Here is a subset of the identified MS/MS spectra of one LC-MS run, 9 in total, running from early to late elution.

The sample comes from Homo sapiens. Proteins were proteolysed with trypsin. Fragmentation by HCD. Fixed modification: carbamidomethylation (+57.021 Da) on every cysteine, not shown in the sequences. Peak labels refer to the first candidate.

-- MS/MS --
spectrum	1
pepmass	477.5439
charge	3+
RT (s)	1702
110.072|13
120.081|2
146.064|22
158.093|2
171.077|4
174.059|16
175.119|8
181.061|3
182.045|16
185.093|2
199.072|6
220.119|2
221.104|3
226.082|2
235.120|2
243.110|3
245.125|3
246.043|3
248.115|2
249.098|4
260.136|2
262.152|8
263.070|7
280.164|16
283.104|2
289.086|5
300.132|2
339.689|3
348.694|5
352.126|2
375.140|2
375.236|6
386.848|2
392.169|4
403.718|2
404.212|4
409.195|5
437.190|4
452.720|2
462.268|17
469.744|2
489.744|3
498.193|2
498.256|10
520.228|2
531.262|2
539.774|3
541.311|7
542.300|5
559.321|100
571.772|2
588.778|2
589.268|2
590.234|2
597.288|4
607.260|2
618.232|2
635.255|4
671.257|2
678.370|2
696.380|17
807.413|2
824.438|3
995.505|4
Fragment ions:
| m/z | ion |
|---|---|
| 175.119 | y1+ +R |
| 262.152 | y2+ +S |
| 375.236 | y3+ +I |
| 462.268 | y4+ +S |
| 559.321 | y5+ +P |
| 280.164 | y5++ |
| 696.380 | y6+ +H |
| 348.694 | y6++ |
| 824.438 | y7+ +Q |
| 469.744 | y8++ +N |
| 995.505 | y9+ +G |
| 498.256 | y9++ |
| 571.772 | y10++ +M(ox) |
| 174.059 | b1+ +(ac)-M |
| 289.086 | b2+ +D |
| 158.093 | y1-NH3+ |
| 245.125 | y2-NH3+ |
| 541.311 | y5-H2O+ |
| 542.300 | y5-NH3+ |
| 678.370 | y6-H2O+ |
| 339.689 | y6-H2O++ |
| 807.413 | y7-NH3+ |
| 403.718 | y7-H2O++ |
| 404.212 | y7-NH3++ |
| 489.744 | y9-NH3++ |
| 539.774 | y10-CH4SO++ |
| 146.064 | a1+ |
| 185.093 | internal PS |
| 235.120 | internal HP |
| 243.110 | internal NQ |
| 263.070 | internal DM(ox) |
| 300.132 | internal GNQ |
| 437.190 | internal GNQH |
| 110.072 | imm. H |
Match: (ac)-MDM(ox)GNQHPSISR (0.99)

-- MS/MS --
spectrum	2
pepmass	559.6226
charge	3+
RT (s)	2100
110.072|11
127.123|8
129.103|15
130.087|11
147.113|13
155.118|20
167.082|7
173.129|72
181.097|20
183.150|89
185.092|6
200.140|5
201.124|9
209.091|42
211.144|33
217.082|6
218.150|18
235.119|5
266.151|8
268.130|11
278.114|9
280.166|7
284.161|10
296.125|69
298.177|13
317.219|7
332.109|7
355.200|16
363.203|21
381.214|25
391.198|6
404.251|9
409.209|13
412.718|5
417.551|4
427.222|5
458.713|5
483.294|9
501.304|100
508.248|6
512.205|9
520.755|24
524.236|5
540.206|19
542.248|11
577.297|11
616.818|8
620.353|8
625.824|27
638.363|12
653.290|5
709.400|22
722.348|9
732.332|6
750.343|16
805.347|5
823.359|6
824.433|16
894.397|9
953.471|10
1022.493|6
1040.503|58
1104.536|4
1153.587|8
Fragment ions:
| m/z | ion |
|---|---|
| 147.113 | y1+ +K |
| 218.150 | y2+ +A |
| 317.219 | y3+ +V |
| 404.251 | y4+ +S |
| 501.304 | y5+ +P |
| 638.363 | y6+ +H |
| 709.400 | y7+ +A |
| 824.433 | y8+ +D |
| 412.718 | y8++ |
| 953.471 | y9+ +E |
| 1040.503 | y10+ +S |
| 520.755 | y10++ |
| 1153.587 | y11+ +L |
| 577.297 | y11++ |
| 625.824 | y12++ +P |
| 427.222 | b4+ |
| 129.103 | y1-H2O+ |
| 130.087 | y1-NH3+ |
| 200.140 | y2-H2O+ |
| 201.124 | y2-NH3+ |
| 483.294 | y5-H2O+ |
| 620.353 | y6-H2O+ |
| 1022.493 | y10-H2O+ |
| 616.818 | y12-H2O++ |
| 209.091 | b2-H2O+ |
| 296.125 | b3-H2O+ |
| 409.209 | b4-H2O+ |
| 167.082 | internal PS-H2O |
| 183.150 | internal LP-CO |
| 185.092 | internal PS |
| 211.144 | internal LP |
| 217.082 | internal SE |
| 235.119 | internal HP |
| 266.151 | internal PSV-H2O |
| 280.166 | internal PSL-H2O |
| 284.161 | internal PSV |
| 298.177 | internal PSL |
| 332.109 | internal SED |
| 355.200 | internal PSVA |
| 542.248 | internal PLSED |
| 110.072 | imm. H |
Match: Q(deam)PSLPLSEDAHPSVAK (0.99)

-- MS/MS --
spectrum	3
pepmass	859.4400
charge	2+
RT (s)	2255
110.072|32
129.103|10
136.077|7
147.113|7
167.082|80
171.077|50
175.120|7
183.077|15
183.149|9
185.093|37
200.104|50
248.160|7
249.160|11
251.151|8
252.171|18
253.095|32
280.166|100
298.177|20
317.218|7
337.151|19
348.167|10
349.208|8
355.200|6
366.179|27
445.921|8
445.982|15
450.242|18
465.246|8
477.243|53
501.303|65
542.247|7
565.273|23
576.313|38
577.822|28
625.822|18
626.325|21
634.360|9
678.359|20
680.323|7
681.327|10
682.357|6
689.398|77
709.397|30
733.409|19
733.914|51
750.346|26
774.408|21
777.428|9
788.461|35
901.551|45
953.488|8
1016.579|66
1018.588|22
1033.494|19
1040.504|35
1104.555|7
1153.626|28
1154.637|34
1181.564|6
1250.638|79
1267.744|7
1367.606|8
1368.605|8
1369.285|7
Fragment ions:
| m/z | ion |
|---|---|
| 147.113 | y1+ +K |
| 317.218 | y3+ +VA |
| 501.303 | y5+ +PS |
| 709.397 | y7+ +AH |
| 477.243 | y9++ +ED |
| 1040.504 | y10+ +S |
| 1250.638 | y12+ +PL |
| 625.822 | y12++ |
| 682.357 | y13++ +L |
| 774.408 | y15++ +PS |
| 171.077 | b1+ +(ac)-Q |
| 129.103 | y1-H2O+ |
| 337.151 | b3-H2O+ |
| 450.242 | b4-H2O+ |
| 280.166 | internal PSL-H2O |
| 298.177 | internal PSL |
| 355.200 | internal PSVA |
| 542.247 | internal PLSED |
| 110.072 | imm. H |
| 626.325 | y12++ isotope |
Match: (ac)-QPSLPLSEDAHPSVAK (0.99)

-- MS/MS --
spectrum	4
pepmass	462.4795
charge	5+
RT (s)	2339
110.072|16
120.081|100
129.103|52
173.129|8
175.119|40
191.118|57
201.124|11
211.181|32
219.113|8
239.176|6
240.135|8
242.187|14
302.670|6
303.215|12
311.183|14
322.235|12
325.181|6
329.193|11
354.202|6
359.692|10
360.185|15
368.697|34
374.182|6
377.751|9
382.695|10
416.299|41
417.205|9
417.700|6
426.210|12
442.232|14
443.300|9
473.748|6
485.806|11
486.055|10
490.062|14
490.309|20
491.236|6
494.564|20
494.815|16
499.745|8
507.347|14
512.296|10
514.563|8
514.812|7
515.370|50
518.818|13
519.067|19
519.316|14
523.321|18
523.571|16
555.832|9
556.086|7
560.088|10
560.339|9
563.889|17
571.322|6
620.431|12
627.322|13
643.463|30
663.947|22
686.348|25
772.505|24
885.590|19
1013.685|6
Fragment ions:
| m/z | ion |
|---|---|
| 175.119 | y1+ +R |
| 303.215 | y2+ +K |
| 416.299 | y3+ +L |
| 515.370 | y4+ +V |
| 643.463 | y5+ +K |
| 322.235 | y5++ |
| 772.505 | y6+ +E |
| 885.590 | y7+ +I |
| 443.300 | y7++ |
| 1013.685 | y8+ +K |
| 507.347 | y8++ |
| 563.889 | y9++ +L |
| 620.431 | y10++ +I |
| 663.947 | y11++ +S |
| 219.113 | b2+ +AF |
| 377.751 | y6-H2O++ |
| 191.118 | a2+ |
| 173.129 | internal SI-CO |
| 201.124 | internal SI |
| 242.187 | internal LK |
| 512.296 | internal LRQN |
| 110.072 | imm. H |
| 120.081 | imm. F |
Match: AFDLRQNHSILKIEKVLKR (0.99)

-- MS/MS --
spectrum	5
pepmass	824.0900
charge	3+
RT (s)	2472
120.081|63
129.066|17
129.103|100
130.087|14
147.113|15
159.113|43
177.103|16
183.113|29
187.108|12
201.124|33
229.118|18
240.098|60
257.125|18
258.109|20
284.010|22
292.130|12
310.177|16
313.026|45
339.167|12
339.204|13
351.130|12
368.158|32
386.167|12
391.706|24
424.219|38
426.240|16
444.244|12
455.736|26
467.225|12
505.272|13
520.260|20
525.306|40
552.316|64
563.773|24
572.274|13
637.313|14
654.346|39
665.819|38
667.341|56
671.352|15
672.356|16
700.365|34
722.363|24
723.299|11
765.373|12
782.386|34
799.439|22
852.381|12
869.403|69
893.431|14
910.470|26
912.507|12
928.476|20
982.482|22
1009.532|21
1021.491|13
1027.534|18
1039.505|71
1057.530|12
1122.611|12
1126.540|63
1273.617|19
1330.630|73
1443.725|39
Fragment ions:
| m/z | ion |
|---|---|
| 147.113 | y1+ +K |
| 310.177 | y2+ +Y |
| 424.219 | y3+ +N |
| 552.316 | y4+ +K |
| 667.341 | y5+ +D |
| 869.403 | y7+ +SD |
| 982.482 | y8+ +L |
| 1039.505 | y9+ +G |
| 520.260 | y9++ |
| 1126.540 | y10+ +S |
| 563.773 | y10++ |
| 1273.617 | y11+ +F |
| 637.313 | y11++ |
| 1330.630 | y12+ +G |
| 665.819 | y12++ |
| 1443.725 | y13+ +I |
| 722.363 | y13++ |
| 1057.530 | y19++ |
| 229.118 | b2+ +EV |
| 444.244 | b4+ +KS |
| 672.356 | b6+ +VE |
| 928.476 | b8+ +QQ |
| 1027.534 | b9+ +V |
| 129.103 | y1-H2O+ |
| 130.087 | y1-NH3+ |
| 852.381 | y7-NH3+ |
| 1021.491 | y9-H2O+ |
| 339.204 | b3-H2O+ |
| 426.240 | b4-H2O+ |
| 525.306 | b5-H2O+ |
| 654.346 | b6-H2O+ |
| 391.706 | b7-H2O++ |
| 910.470 | b8-H2O+ |
| 455.736 | b8-H2O++ |
| 1009.532 | b9-H2O+ |
| 505.272 | b9-H2O++ |
| 1122.611 | b10-H2O+ |
| 201.124 | a2+ |
| 159.113 | internal SV-CO |
| 187.108 | internal SV |
| 240.098 | internal EQ-H2O |
| 257.125 | internal QQ |
| 258.109 | internal EQ |
| 292.130 | internal GFS |
| 368.158 | internal EQQ-H2O |
| 386.167 | internal EQQ |
| 120.081 | imm. F |
Match: EVKSVEQQVIGFSGLSDDKNYK (0.99)

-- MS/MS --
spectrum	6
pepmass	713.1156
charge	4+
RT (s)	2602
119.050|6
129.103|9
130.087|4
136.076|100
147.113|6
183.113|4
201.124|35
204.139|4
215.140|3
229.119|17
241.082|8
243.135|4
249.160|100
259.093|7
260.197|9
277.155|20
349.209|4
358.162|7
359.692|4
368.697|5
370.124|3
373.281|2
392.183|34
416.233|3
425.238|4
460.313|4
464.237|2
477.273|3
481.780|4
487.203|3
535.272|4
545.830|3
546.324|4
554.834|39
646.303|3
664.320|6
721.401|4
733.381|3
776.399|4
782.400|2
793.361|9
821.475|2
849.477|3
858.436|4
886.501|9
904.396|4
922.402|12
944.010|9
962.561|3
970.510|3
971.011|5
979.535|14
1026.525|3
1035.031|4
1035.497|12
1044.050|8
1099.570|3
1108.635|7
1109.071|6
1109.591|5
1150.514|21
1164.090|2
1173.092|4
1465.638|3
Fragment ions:
| m/z | ion |
|---|---|
| 147.113 | y1+ +K |
| 260.197 | y2+ +L |
| 373.281 | y3+ +I |
| 460.313 | y4+ +S |
| 554.834 | y9++ |
| 721.401 | y12++ +AFD |
| 886.501 | y15++ +TTK |
| 944.010 | y16++ +D |
| 979.535 | y17++ +A |
| 1044.050 | y18++ +E |
| 1173.092 | y20++ +EE |
| 782.400 | y20+++ |
| 858.436 | y22+++ +DL |
| 277.155 | b2+ +YL |
| 392.183 | b3+ +D |
| 129.103 | y1-H2O+ |
| 130.087 | y1-NH3+ |
| 545.830 | y9-H2O++ |
| 546.324 | y9-NH3++ |
| 971.011 | y17-NH3++ |
| 1099.570 | y19-H2O++ |
| 1164.090 | y20-H2O++ |
| 249.160 | a2+ |
| 183.113 | internal SI-H2O |
| 201.124 | internal SI |
| 215.140 | internal LE-CO |
| 229.119 | internal LD |
| 241.082 | internal EE-H2O |
| 243.135 | internal LE |
| 259.093 | internal EE |
| 358.162 | internal DLE |
| 487.203 | internal DLEE |
| 136.076 | imm. Y |
Match: YLDLEEEADTTKAFDLRQNHSILK (0.99)

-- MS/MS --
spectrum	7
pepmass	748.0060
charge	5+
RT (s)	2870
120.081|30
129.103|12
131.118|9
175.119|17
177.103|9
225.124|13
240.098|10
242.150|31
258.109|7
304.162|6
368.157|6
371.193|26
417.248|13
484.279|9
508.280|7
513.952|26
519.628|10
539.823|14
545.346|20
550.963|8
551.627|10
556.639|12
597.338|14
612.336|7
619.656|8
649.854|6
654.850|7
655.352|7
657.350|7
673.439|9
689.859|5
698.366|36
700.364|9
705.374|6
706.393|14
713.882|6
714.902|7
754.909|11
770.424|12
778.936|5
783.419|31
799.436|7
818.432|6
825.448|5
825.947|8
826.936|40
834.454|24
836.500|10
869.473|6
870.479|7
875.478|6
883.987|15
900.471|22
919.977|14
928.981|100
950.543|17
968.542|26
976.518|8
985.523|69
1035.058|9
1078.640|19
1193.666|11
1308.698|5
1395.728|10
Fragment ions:
| m/z | ion |
|---|---|
| 175.119 | y1+ +R |
| 304.162 | y2+ +E |
| 417.248 | y3+ +L |
| 545.346 | y4+ +K |
| 673.439 | y5+ +K |
| 836.500 | y6+ +Y |
| 950.543 | y7+ +N |
| 1078.640 | y8+ +K |
| 539.823 | y8++ |
| 1193.666 | y9+ +D |
| 597.338 | y9++ |
| 1308.698 | y10+ +D |
| 654.850 | y10++ |
| 1395.728 | y11+ +S |
| 698.366 | y11++ |
| 754.909 | y12++ +L |
| 783.419 | y13++ +G |
| 826.936 | y14++ +S |
| 551.627 | y14+++ |
| 900.471 | y15++ +F |
| 928.981 | y16++ +G |
| 619.656 | y16+++ |
| 985.523 | y17++ +I |
| 657.350 | y17+++ |
| 1035.058 | y18++ +V |
| 242.150 | b2+ +LQ |
| 371.193 | b3+ +E |
| 484.279 | b4+ +I |
| 612.336 | b5+ +Q |
| 869.473 | b7+ +KE |
| 968.542 | b8+ +V |
| 706.393 | b12++ |
| 770.424 | b13++ +Q |
| 513.952 | b13+++ |
| 834.454 | b14++ +Q |
| 556.639 | b14+++ |
| 883.987 | b15++ +V |
| 689.859 | y11-NH3++ |
| 919.977 | y16-H2O++ |
| 976.518 | y17-H2O++ |
| 225.124 | b2-NH3+ |
| 825.448 | b14-H2O++ |
| 825.947 | b14-NH3++ |
| 875.478 | b15-NH3++ |
| 240.098 | internal QE-H2O |
| 258.109 | internal QE |
| 120.081 | imm. F |
| 655.352 | y10++ isotope |
Match: LQEIQKEVKSVEQQVIGFSGLSDDKNYKKLER (0.99)

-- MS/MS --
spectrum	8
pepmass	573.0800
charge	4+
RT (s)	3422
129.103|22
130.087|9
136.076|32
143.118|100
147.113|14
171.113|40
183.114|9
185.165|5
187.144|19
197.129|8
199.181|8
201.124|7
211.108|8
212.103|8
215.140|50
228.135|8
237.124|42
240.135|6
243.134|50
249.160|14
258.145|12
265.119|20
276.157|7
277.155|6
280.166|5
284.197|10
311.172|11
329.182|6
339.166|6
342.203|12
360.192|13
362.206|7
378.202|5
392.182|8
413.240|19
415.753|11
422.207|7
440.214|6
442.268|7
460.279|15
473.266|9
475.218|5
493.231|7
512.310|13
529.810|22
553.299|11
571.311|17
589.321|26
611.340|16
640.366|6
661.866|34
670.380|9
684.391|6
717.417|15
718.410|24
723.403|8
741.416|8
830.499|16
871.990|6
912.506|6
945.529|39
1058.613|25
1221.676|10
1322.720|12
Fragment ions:
| m/z | ion |
|---|---|
| 147.113 | y1+ +K |
| 276.157 | y2+ +E |
| 460.279 | y4+ +AL |
| 589.321 | y5+ +E |
| 717.417 | y6+ +K |
| 830.499 | y7+ +L |
| 415.753 | y7++ |
| 945.529 | y8+ +D |
| 473.266 | y8++ |
| 1058.613 | y9+ +I |
| 529.810 | y9++ |
| 1221.676 | y10+ +Y |
| 611.340 | y10++ |
| 1322.720 | y11+ +T |
| 661.866 | y11++ |
| 718.410 | y12++ +I |
| 171.113 | b2+ +AV |
| 284.197 | b3+ +I |
| 413.240 | b4+ +E |
| 512.310 | b5+ +V |
| 640.366 | b6+ +Q |
| 741.416 | b7+ +T |
| 129.103 | y1-H2O+ |
| 130.087 | y1-NH3+ |
| 258.145 | y2-H2O+ |
| 442.268 | y4-H2O+ |
| 571.311 | y5-H2O+ |
| 723.403 | b7-H2O+ |
| 143.118 | a2+ |
| 187.144 | internal TL-CO |
| 197.129 | internal TL-H2O |
| 215.140 | internal TL |
| 228.135 | internal VQ |
| 237.124 | internal TY-CO |
| 243.134 | internal IE |
| 249.160 | internal YI-CO |
| 265.119 | internal TY |
| 277.155 | internal YI |
| 311.172 | internal VQT-H2O |
| 329.182 | internal VQT |
| 342.203 | internal VIE |
| 360.192 | internal ITY-H2O |
| 378.202 | internal ITY |
| 392.182 | internal YID |
| 493.231 | internal TYID |
| 136.076 | imm. Y |
Match: AVIEVQTLITYIDLKEALEK (0.99)

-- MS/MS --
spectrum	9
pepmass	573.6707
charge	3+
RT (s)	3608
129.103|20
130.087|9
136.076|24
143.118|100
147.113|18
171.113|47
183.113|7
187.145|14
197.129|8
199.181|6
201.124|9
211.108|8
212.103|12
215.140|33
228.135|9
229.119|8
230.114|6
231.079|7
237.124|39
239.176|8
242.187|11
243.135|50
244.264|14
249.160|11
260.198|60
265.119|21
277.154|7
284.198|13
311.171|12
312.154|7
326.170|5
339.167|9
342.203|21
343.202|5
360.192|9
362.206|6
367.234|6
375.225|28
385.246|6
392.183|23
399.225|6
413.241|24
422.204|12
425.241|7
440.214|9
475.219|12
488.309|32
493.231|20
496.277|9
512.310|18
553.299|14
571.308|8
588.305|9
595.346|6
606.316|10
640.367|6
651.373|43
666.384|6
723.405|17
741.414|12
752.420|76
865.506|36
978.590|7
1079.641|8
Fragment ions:
| m/z | ion |
|---|---|
| 147.113 | y1+ +K |
| 260.198 | y2+ +L |
| 375.225 | y3+ +D |
| 488.309 | y4+ +I |
| 651.373 | y5+ +Y |
| 752.420 | y6+ +T |
| 865.506 | y7+ +I |
| 978.590 | y8+ +L |
| 1079.641 | y9+ +T |
| 171.113 | b2+ +AV |
| 284.198 | b3+ +I |
| 413.241 | b4+ +E |
| 512.310 | b5+ +V |
| 640.367 | b6+ +Q |
| 741.414 | b7+ +T |
| 129.103 | y1-H2O+ |
| 130.087 | y1-NH3+ |
| 242.187 | y2-H2O+ |
| 595.346 | y10-H2O++ |
| 723.405 | b7-H2O+ |
| 143.118 | a2+ |
| 385.246 | a4+ |
| 187.145 | internal TL-CO |
| 197.129 | internal TL-H2O |
| 201.124 | internal EV-CO |
| 211.108 | internal EV-H2O |
| 212.103 | internal QT-H2O |
| 215.140 | internal TL |
| 228.135 | internal VQ |
| 229.119 | internal EV |
| 230.114 | internal QT |
| 237.124 | internal TY-CO |
| 243.135 | internal IE |
| 249.160 | internal YI-CO |
| 265.119 | internal TY |
| 277.154 | internal YI |
| 342.203 | internal VIE |
| 392.183 | internal YID |
| 493.231 | internal TYID |
| 136.076 | imm. Y |
Match: AVIEVQTLITYIDLK (0.99)